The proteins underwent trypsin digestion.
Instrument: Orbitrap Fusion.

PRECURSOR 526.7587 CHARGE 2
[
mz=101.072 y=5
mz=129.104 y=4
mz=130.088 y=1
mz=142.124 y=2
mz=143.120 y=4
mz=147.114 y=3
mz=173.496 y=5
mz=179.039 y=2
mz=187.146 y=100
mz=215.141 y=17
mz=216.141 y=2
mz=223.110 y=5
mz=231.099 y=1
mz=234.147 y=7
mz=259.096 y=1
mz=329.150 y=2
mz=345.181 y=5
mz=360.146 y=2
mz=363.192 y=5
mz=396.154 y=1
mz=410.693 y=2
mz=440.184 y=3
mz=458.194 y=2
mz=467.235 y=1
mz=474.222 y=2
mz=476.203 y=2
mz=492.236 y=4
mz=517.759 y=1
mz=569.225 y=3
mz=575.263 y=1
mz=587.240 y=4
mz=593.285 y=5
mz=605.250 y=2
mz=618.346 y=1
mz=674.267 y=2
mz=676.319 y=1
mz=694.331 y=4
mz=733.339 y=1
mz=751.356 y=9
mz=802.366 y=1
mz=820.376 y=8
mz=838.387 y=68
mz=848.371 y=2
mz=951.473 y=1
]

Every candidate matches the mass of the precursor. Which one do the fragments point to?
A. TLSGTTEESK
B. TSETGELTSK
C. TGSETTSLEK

The answer is TLSGTTEESK, option A.

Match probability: 99%
Annotation: a2 at 187.146 | y8 at 838.387 | b2 at 215.141 | y7 at 751.356 | y8-H2O at 820.376 | y2 at 234.147 | y5 at 593.285 | y3 at 363.192 | y3-H2O at 345.181 | y1-H2O at 129.104 | y4 at 492.236 | y6 at 694.331 | y1 at 147.114 | y8-H2O^2+ at 410.693 | int(TEE) at 360.146 | y4-H2O at 474.222 | int(EE) at 259.096 | y7-H2O at 733.339 | y1-NH3 at 130.088 | y9 at 951.473 | int(TE) at 231.099 | p-H2O^2+ at 517.759 | y9-H2O^2+ at 467.235 | y6-H2O at 676.319